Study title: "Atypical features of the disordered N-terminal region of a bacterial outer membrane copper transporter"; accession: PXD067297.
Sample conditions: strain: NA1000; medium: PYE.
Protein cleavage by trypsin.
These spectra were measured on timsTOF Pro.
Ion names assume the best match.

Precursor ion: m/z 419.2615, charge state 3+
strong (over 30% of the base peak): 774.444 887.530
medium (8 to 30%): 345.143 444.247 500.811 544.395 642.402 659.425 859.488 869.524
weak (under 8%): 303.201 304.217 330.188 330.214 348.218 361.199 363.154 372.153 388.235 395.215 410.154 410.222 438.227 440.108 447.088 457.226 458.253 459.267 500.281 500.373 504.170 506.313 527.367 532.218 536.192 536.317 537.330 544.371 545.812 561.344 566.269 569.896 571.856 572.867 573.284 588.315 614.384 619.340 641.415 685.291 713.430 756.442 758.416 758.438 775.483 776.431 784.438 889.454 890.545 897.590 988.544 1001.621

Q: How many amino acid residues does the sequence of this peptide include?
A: Peptide length = 11 residues.

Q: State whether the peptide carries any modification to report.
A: Nope.

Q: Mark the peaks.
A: y4+ at 544.40 | y5+ at 659.43 | y5++ at 330.21 | y6+ at 774.44 | y7+ at 887.53 | y8++ at 500.81 | y10++ at 571.86 | y4-NH3+ at 527.37 | y5-H2O+ at 641.42 | y5-NH3+ at 642.40 | y6-H2O+ at 756.44 | y7-H2O+ at 869.52 | internal-ILDD at 457.23

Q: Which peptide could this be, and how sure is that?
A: LAAILDDLKKR [99%]